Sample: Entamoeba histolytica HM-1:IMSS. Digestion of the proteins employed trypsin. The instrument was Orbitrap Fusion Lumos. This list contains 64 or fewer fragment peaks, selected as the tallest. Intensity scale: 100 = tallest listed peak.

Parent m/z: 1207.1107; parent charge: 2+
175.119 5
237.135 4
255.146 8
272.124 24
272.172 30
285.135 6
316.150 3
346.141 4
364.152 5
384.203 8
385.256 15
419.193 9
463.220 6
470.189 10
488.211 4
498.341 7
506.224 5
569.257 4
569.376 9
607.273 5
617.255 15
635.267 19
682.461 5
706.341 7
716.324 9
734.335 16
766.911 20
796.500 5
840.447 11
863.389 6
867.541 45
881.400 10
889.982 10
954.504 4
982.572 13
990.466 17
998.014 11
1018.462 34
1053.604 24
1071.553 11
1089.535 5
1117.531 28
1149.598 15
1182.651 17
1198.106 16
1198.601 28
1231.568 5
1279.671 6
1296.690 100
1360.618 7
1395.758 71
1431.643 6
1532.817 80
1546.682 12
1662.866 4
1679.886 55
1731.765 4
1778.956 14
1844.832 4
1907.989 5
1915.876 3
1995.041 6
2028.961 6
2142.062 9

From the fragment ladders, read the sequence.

The neutral mass calculated from the precursor m/z 1207.1107 and charge 2+ is 2412.207 Da.

The y series goes from the C-terminus, and its starting value is water plus a proton (19.018):
y1 175.119: +156.101 = R
y2 272.172: +97.053 = P
y3 385.256: +113.084 = L/I
y4 498.341: +113.085 = L/I
y5 569.376: +71.035 = A
y6 682.461: +113.085 = L/I
y7 796.500: +114.039 = N
y8 867.541: +71.041 = A
y9 982.572: +115.031 = D
y10 1053.604: +71.032 = A
y11 1182.651: +129.047 = E
y12 1296.690: +114.039 = N
y13 1395.758: +99.068 = V
y14 1532.817: +137.059 = H
y15 1679.886: +147.069 = F
y16 1778.956: +99.070 = V
y17 1907.989: +129.033 = E
y18 1995.041: +87.052 = S
Subtract the last y ion from the whole peptide (MH+): 418.17 = a gap of unknown composition

b-ion series, N-terminus onward, starting at 1.007 (a proton):
b ion 272.124: +271.117 = possibly D + R (order not shown)
b ion 419.193: +147.069 = F
b ion 506.224: +87.031 = S
b ion 635.267: +129.043 = E
b ion 734.335: +99.068 = V
b ion 881.400: +147.065 = F
b ion 1018.462: +137.062 = H
b ion 1117.531: +99.069 = V
b ion 1231.568: +114.037 = N
b ion 1360.618: +129.050 = E
b ion 1431.643: +71.025 = A
b ion 1546.682: +115.039 = D
b ion 1731.765: +185.083 = possibly A + N, or G + Q (order not shown)
b ion 1844.832: +113.067 = L/I
b ion 1915.876: +71.044 = A
b ion 2028.961: +113.085 = L/I
b ion 2142.062: +113.101 = L/I
From the end of the b ladder to the whole peptide (MH+, less water): 253.14 = possibly P + R (order not shown)

What the steps support is [271.117 Da]FSEVFHVNEADANLALLPR; they leave the rest open. L stands for leucine or isoleucine, which have the same mass.

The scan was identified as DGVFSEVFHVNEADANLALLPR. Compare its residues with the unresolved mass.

271.117 = DGV (calculated 271.117)
Calculated mass 2412.207 Da; observed 2412.207 Da.

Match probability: 99%
Fragment ions: [(175.119, "y1"), (272.172, "y2"), (385.256, "y3"), (498.341, "y4"), (569.376, "y5"), (682.461, "y6"), (796.500, "y7"), (867.541, "y8"), (982.572, "y9"), (1053.604, "y10"), (1182.651, "y11"), (1296.690, "y12"), (1395.758, "y13"), (1532.817, "y14"), (766.911, "y14^2"), (1679.886, "y15"), (840.447, "y15^2"), (1778.956, "y16"), (889.982, "y16^2"), (1907.989, "y17"), (954.504, "y17^2"), (1995.041, "y18"), (998.014, "y18^2"), (1071.553, "y19^2"), (1149.598, "y21^2"), (272.124, "b3"), (419.193, "b4"), (506.224, "b5"), (635.267, "b6"), (734.335, "b7"), (881.400, "b8"), (1018.462, "b9"), (1117.531, "b10"), (1231.568, "b11"), (1360.618, "b12"), (1431.643, "b13"), (716.324, "b13^2"), (1546.682, "b14"), (1731.765, "b16"), (1844.832, "b17"), (1915.876, "b18"), (2028.961, "b19"), (2142.062, "b20"), (255.146, "y2-NH3"), (1279.671, "y12-NH3"), (1662.866, "y15-NH3"), (488.211, "b5-H2O"), (617.255, "b6-H2O"), (863.389, "b8-H2O"), (607.273, "a6"), (706.341, "a7"), (990.466, "a9"), (1089.535, "a10"), (1198.106, "precursor-H2O^2"), (1198.601, "precursor-NH3^2"), (237.135, "internal HV"), (285.135, "internal FH"), (316.150, "internal SEV"), (346.141, "internal FSE-H2O"), (364.152, "internal FSE"), (384.203, "internal VFH"), (463.220, "internal VFSE")]